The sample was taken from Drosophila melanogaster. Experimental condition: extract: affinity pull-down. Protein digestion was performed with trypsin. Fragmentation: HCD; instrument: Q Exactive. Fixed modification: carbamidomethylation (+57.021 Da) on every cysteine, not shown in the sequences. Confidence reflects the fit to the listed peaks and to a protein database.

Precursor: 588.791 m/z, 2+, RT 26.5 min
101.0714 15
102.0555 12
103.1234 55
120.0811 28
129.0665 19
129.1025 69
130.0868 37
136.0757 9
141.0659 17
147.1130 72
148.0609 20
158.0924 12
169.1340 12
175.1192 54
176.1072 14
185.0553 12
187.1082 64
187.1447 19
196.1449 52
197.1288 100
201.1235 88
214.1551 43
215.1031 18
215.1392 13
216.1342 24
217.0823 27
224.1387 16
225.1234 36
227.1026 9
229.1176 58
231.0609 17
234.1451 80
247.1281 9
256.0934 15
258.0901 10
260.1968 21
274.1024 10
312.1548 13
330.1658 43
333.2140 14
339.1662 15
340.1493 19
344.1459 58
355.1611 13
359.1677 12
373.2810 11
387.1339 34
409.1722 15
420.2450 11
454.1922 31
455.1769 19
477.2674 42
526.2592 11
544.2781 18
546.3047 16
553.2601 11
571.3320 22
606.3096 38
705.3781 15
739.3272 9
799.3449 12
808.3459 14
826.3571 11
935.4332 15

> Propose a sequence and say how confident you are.
QLDDVEGSVSK
Reliability: secure, 99%

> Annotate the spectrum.
m/z 234.15: y2
m/z 147.11: y1
m/z 129.10: y1-H2O
m/z 344.15: internal LDD
m/z 214.16: a2
m/z 477.27: y5
m/z 606.31: y6
m/z 130.09: y1-NH3
m/z 225.12: b2-NH3
m/z 454.19: b4-H2O
m/z 216.13: y2-H2O
m/z 455.18: b4-NH3
m/z 340.15: b3-NH3
m/z 224.14: b2-H2O
m/z 256.09: internal EGS-H2O
m/z 705.38: y7
m/z 935.43: y9
m/z 101.07: a1
m/z 339.17: b3-H2O
m/z 333.21: y3
m/z 102.06: imm. E
m/z 420.25: y4
m/z 553.26: b5-H2O
m/z 826.36: b8-H2O
m/z 274.10: internal EGS
m/z 739.33: b7-H2O

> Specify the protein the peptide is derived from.
Laminin subunit alpha (LanA, Q00174), residues 2618 to 2628 (shared; other genes: 1).

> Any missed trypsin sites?
There are none.